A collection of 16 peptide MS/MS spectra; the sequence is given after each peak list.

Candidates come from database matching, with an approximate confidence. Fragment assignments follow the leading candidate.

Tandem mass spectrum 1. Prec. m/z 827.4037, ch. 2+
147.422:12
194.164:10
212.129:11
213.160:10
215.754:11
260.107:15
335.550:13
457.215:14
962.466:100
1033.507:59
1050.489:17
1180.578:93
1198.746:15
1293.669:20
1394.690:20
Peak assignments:
y8 962.466
y9 +A 1033.507
y10 +F 1180.578
y11 +L 1293.669
y12 +T 1394.690
b2 +QM 260.107
b4-NH3 457.215
Sequences that fit:
* QMTLFAPTNEAFQR (confidence 0.90)
Cleavages seen: 5 of 13

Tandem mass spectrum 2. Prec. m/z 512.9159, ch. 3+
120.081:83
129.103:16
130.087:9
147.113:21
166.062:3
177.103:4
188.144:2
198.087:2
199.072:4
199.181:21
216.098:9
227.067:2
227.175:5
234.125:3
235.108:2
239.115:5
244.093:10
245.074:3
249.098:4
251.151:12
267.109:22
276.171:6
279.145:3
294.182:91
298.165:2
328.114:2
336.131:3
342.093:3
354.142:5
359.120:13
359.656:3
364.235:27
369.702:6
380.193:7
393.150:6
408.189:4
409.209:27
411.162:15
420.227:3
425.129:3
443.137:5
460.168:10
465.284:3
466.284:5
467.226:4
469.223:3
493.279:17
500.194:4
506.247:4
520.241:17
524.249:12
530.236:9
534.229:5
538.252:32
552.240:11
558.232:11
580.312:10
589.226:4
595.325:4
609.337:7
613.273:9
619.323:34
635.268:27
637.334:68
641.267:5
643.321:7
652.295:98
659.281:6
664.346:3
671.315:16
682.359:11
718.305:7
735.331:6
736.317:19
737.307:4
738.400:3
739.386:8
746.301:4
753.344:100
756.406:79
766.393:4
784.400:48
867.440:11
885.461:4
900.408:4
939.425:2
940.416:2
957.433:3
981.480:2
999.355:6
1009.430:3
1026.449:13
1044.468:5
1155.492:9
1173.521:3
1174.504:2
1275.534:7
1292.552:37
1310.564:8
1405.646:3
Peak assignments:
y1 +K 147.113
y2 +F 294.182
y3 +D 409.209
y4 +E 538.252
y5 +N 652.295
y6 +T 753.344
y7 +F 900.408
y8 +G 957.433
y9 +S 1044.468
y11 +HE 1310.564
b2 +II 227.175
b3 +H 364.235
b4 +E 493.279
b5 +S 580.312
b6 +G 637.334
b7 +F 784.400
y1-H2O 129.103
y1-NH3 130.087
y2-H2O 276.171
y4-H2O 520.241
y5-NH3 635.268
y6-H2O 735.331
y6-NH3 736.317
y8-H2O 939.425
y8-NH3 940.416
y9-H2O 1026.449
y10-H2O 1155.492
y11-H2O 1292.552
y12-H2O 1405.646
b6-H2O 619.323
b7-H2O 766.393
b8-H2O 867.440
b9-H2O 981.480
a2 199.181
a4 465.284
a6 609.337
a7 756.406
internal TN-H2O 198.087
internal TN 216.098
internal HE-CO 239.115
internal NE 244.093
internal HE-H2O 249.098
internal IH 251.151
internal HE 267.109
internal HES-H2O 336.131
internal HES 354.142
internal NED 359.120
internal IHE 380.193
internal HESG 411.162
internal TNED 460.168
internal IHES 467.226
imm(F) 120.081
Sequences that fit:
* IIHESGFTNEDFK (confidence 0.99)
Cleavages seen: 11 of 12

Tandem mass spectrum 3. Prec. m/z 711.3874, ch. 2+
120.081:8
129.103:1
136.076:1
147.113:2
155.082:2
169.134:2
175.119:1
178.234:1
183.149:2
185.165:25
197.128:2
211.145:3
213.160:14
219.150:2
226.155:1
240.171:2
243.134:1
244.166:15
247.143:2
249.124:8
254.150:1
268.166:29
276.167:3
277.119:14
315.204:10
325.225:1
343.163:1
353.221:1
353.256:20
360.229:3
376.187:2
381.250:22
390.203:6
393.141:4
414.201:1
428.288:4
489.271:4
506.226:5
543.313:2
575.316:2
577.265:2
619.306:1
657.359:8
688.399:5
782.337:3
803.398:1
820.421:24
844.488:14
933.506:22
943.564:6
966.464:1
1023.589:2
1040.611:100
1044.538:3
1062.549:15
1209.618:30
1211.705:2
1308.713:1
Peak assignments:
y1 +K 147.113
y2 +P 244.166
y3 +A 315.204
y4 +I 428.288
y5 +D 543.313
y6 +N 657.359
y7 +Y 820.421
y8 +L 933.506
y9 +E 1062.549
y10 +F 1209.618
b2 +LV 213.160
b3 +F 360.229
b4 +E 489.271
y1-H2O 129.103
y2-H2O 226.155
y7-NH3 803.398
y9-H2O 1044.538
a2 185.165
internal VF-CO 219.150
internal EL 243.134
internal VF 247.143
internal FE-CO 249.124
internal FE 277.119
internal NDI 343.163
internal VFE 376.187
internal FEL 390.203
internal YND 393.141
internal NDIA 414.201
internal LYND 506.226
imm(F) 120.081
imm(Y) 136.076
Sequences that fit:
* LVFELYNDIAPK (confidence 0.99)
Cleavages seen: 10 of 11

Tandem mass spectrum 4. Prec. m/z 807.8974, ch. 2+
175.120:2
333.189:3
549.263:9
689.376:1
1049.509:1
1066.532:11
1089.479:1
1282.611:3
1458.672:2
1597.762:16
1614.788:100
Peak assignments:
y1 +R 175.120
y3 +GT 333.189
y5 +SE 549.263
y9 1089.479
y13 1458.672
b6 689.376
b9 +YVD 1066.532
b11 +SE 1282.611
b9-NH3 1049.509
precursor 1614.788
Sequences that fit:
* RGAQLYYVDSEGTR (confidence 0.90)
Cleavages seen: 6 of 13

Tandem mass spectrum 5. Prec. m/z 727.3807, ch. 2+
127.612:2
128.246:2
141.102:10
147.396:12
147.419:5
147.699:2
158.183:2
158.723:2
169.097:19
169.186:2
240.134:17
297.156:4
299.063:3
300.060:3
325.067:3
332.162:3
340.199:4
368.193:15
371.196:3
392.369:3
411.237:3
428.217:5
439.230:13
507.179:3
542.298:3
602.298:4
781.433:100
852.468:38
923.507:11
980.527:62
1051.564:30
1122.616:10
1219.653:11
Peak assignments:
y6 542.298
y9 +PAA 781.433
y10 +A 852.468
y11 +A 923.507
y12 +G 980.527
y13 +A 1051.564
y15 +PA 1219.653
b3 +YAP 332.162
b7 602.298
internal AP-CO 141.102
internal AP 169.097
internal APA 240.134
internal PAAG 297.156
internal PAAGA 368.193
internal PAAGAA 439.230
Sequences that fit:
* YAPAAGAAPAAGAAPAR (confidence 0.99)
Cleavages seen: 8 of 16

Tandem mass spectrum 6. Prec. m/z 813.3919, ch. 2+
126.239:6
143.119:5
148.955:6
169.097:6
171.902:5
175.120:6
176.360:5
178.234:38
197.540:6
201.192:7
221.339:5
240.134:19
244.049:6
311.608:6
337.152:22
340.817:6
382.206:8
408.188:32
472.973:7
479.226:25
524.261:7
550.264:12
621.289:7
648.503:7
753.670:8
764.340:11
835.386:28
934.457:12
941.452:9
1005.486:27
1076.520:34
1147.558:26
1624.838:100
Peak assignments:
y8 764.340
y9 +A 835.386
y10 +V 934.457
y11 +A 1005.486
y12 +A 1076.520
y13 +A 1147.558
b3 +(-17.03)-QQP 337.152
b4 +A 408.188
b5 +A 479.226
b6 +A 550.264
b7 +A 621.289
internal PA 169.097
internal PAA 240.134
Sequences that fit:
* (-17.03)-QQPAAAAAVAADSSAADK (confidence 0.90)
Cleavages seen: 8 of 17

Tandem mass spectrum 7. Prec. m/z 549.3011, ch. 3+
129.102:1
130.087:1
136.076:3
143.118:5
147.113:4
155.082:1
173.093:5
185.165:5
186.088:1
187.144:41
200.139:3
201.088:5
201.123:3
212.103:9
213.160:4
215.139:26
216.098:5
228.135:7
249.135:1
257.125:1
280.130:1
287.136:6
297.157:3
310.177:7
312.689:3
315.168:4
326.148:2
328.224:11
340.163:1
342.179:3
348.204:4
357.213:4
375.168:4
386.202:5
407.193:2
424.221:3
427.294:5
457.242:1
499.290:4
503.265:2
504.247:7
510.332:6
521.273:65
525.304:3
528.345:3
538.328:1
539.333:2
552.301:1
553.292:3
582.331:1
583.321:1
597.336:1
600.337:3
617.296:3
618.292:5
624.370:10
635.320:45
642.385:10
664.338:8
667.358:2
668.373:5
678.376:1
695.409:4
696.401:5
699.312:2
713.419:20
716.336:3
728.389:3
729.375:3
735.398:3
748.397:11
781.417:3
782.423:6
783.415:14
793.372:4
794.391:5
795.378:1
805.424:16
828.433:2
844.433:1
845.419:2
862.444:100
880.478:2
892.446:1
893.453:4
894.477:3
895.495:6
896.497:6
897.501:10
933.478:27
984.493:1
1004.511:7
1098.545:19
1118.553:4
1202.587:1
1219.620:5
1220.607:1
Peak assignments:
y1 +K 147.113
y2 +Y 310.177
y3 +N 424.221
y4 +P 521.273
y5 +N 635.320
y6 +L 748.397
y7 +G 805.424
y8 +G 862.444
y9 +A 933.478
y10 +A 1004.511
y11 +N 1118.553
y12 +T 1219.620
b2 +TL 215.139
b3 +I 328.224
b4 +V 427.294
b5 +T 528.345
b6 +N 642.385
b7 +A 713.419
y1-H2O 129.102
y1-NH3 130.087
y3-NH3 407.193
y4-H2O 503.265
y4-NH3 504.247
y5-NH3 618.292
y8-NH3 845.419
y12-NH3 1202.587
b5-H2O 510.332
b6-H2O 624.370
b7-H2O 695.409
b7-NH3 696.401
a2 187.144
internal IV-CO 185.165
internal NA 186.088
internal LN-CO 200.139
internal VT 201.123
internal NP 212.103
internal IV 213.160
internal TN 216.098
internal LN 228.135
internal NAA 257.125
internal TNA 287.136
internal VTN-H2O 297.157
internal VTN 315.168
internal NPN 326.148
internal GGLN 342.179
internal PNY 375.168
internal VTNA 386.202
imm(Y) 136.076
Sequences that fit:
* TLIVTNAAGGLNPNYK (confidence 0.99)
Cleavages seen: 14 of 15

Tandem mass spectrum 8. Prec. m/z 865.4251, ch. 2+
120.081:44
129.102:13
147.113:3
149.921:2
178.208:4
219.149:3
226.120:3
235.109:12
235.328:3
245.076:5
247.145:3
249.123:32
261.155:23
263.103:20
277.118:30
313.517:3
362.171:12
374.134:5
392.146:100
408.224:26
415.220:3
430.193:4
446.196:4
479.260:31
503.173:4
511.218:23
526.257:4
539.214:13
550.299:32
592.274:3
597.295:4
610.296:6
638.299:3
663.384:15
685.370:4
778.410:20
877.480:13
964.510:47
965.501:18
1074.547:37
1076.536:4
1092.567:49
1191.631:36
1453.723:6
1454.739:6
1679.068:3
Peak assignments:
y1 +K 147.113
y2 +N 261.155
y3 +F 408.224
y4 +A 479.260
y5 +A 550.299
y6 +I 663.384
y7 +D 778.410
y8 +V 877.480
y9 +S 964.510
y10 +Q 1092.567
y11 +V 1191.631
y13 +DF 1453.723
b2 +FE 277.118
b3 +D 392.146
b4 +F 539.214
y1-H2O 129.102
y10-H2O 1074.547
b3-H2O 374.134
a2 249.123
a4 511.218
internal FV-CO 219.149
internal DF-CO 235.109
internal ED 245.076
internal FV 247.145
internal DF 263.103
internal DFV 362.171
internal SVDI 415.220
internal QSVD 430.193
imm(F) 120.081
y13+i 1454.739
Sequences that fit:
* FEDFVQSVDIAAFNK (confidence 0.99)
Cleavages seen: 13 of 14

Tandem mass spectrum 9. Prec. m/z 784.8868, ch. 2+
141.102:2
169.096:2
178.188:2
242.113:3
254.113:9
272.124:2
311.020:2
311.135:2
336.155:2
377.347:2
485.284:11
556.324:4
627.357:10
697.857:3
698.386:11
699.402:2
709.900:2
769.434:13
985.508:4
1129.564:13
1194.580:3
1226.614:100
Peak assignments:
y5 485.284
y6 +A 556.324
y7 +A 627.357
y9 +AA 769.434
y11 +SE 985.508
y13 +GS 1129.564
y14 +P 1226.614
y16(2+) +PA 697.857
b3 +SSP 272.124
b3-H2O 254.113
internal PA-CO 141.102
internal PA 169.096
internal PGS 242.113
Sequences that fit:
* SSPAPGSSEAAAAPAAAR (confidence 0.99)
Cleavages seen: 9 of 17

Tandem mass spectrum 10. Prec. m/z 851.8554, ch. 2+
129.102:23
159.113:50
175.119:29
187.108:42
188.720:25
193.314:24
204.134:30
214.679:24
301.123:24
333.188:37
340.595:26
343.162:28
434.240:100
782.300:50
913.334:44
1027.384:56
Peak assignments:
y2 +GK 204.134
y7 782.300
y8 +M 913.334
y9 +N 1027.384
b2 +SV 187.108
y1-H2O 129.102
a2 159.113
internal LND 343.162
Sequences that fit:
* SVLNDFNMSC(+57.02)DDTGK (confidence 0.90)
Cleavages seen: 5 of 14

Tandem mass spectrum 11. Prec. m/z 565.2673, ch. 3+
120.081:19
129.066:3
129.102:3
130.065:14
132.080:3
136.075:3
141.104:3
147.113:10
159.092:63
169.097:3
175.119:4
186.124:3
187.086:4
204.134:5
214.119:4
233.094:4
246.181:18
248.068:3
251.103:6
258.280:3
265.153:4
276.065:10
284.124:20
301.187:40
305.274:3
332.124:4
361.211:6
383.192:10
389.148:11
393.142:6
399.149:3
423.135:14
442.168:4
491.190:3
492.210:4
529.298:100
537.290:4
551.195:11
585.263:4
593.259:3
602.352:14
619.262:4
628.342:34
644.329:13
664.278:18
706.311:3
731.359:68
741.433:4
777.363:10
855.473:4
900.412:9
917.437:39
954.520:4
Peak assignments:
y1 +K 147.113
y2 +V 246.181
y3 +D 361.211
y5 +PA 529.298
y5(2+) 265.153
y6 +D 644.329
y7 +S 731.359
y8 +W 917.437
b2 +GA 129.066
b5 +FC(+57.02)D 551.195
b6 +L 664.278
b7 +L 777.363
y1-H2O 129.102
y8-NH3 900.412
internal PA-CO 141.104
internal PA 169.097
internal C(+57.02)D 276.065
internal DPA 284.124
internal PADV 383.192
internal C(+57.02)DL 389.148
internal DPAD 399.149
internal FC(+57.02)D 423.135
imm(F) 120.081
imm(W) 159.092
Sequences that fit:
* GAFC(+57.02)DLLWSDPADVK (confidence 0.99)
Cleavages seen: 10 of 14

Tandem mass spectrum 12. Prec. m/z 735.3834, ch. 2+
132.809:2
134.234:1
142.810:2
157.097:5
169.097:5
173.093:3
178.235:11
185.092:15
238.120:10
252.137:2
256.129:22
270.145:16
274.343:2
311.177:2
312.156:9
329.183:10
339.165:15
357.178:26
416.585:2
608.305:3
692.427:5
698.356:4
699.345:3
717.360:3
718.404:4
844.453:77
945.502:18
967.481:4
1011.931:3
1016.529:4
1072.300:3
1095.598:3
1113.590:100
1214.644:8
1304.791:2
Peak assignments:
y8 844.453
y9 +T 945.502
y10 +A 1016.529
y11 +P 1113.590
y12 +T 1214.644
b2 +SP 185.092
b3 +A 256.129
b4 +T 357.178
b3-H2O 238.120
b4-H2O 339.165
b7-H2O 608.305
a2 157.097
a4 329.183
internal PA 169.097
internal AT 173.093
internal PAT-H2O 252.137
internal PAT 270.145
Sequences that fit:
* SPATPATPGSSQQIK (confidence 0.90)
Cleavages seen: 6 of 14

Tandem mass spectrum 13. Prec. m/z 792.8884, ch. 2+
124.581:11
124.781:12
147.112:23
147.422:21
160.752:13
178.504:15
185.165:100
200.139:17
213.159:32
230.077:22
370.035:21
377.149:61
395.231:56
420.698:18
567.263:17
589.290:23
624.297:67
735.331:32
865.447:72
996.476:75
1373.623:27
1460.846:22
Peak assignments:
y1 +K 147.112
y3 +FT 395.231
y6 +GGD 624.297
y8 +IQ 865.447
y9 +M 996.476
b2 +VI 213.159
b5 +DNF 589.290
y7-NH3 735.331
a2 185.165
internal DN 230.077
Sequences that fit:
* VIDNFMIQGGDFTK (confidence 0.90)
Cleavages seen: 6 of 13

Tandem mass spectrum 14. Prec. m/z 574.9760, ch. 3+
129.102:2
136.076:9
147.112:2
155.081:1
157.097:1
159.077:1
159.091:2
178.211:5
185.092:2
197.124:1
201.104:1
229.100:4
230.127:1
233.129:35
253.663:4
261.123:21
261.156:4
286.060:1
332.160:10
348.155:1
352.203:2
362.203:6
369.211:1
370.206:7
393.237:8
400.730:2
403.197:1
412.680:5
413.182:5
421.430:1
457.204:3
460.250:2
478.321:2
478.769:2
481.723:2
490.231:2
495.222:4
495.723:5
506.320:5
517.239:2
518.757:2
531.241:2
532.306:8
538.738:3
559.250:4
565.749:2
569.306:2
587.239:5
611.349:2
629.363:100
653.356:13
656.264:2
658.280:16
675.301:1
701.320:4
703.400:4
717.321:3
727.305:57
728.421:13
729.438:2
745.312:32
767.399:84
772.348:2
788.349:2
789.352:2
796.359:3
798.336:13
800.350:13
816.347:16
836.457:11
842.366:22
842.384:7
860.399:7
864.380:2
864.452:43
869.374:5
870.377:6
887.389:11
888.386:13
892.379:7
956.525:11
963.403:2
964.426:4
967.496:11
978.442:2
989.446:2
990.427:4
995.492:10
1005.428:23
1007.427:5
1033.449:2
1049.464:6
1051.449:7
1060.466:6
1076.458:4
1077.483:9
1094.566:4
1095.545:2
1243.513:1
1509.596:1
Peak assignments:
y1 +K 147.112
y3 +GG 261.156
y4 +T 362.203
y6 +GL 532.306
y7 +P 629.363
y10 +PMV 956.525
y10(2+) 478.769
b3 +RVH 393.237
b3(2+) 197.124
b4 +L 506.320
b4(2+) 253.663
b5 +M(+15.99) 653.356
b6 +N 767.399
b7 +P 864.452
b8 +M 995.492
b9 +V 1094.566
y1-H2O 129.102
y7-H2O 611.349
b6-CH4SO 703.400
a7 836.457
a8 967.496
precursor-NH3(3+) 569.306
internal PGLT 369.211
Sequences that fit:
* RVHLM(+15.99)NPMVPGLTGGK (confidence 0.99)
Cleavages seen: 11 of 15

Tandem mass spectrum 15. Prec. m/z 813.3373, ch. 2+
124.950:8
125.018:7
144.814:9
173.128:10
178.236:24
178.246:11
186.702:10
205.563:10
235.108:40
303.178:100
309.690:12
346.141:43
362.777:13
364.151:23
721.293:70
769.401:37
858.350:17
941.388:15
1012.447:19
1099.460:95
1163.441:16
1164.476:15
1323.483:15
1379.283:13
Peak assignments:
y2 +QR 303.178
y6 721.293
y7 +H 858.350
y10 +SAM(+15.99) 1163.441
b3 +DFT 364.151
b12 1323.483
y8-CH4SO 941.388
y10-CH4SO 1099.460
b3-H2O 346.141
a2 235.108
Sequences that fit:
* DFTVSAM(+15.99)HGDMDQR (confidence 0.90)
Cleavages seen: 5 of 13

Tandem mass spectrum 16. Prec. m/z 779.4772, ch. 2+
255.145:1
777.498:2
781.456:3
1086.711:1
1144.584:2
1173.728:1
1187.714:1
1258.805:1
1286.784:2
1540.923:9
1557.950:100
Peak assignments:
y7 777.498
y10 +PVL 1086.711
y11 +S 1173.728
b7 781.456
b11 1187.714
b12 +V 1286.784
y2-NH3 255.145
precursor 1557.950
Sequences that fit:
* RVESPVLPPVLVPR (confidence 0.90)
Cleavages seen: 5 of 13

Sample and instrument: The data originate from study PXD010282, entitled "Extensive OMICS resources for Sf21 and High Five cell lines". The study's record names Spodoptera frugiperda and Trichoplusia ni. For digestion, trypsin was used. Multiply charged fragments may be listed at their singly charged m/z, since the data were charge-deconvoluted.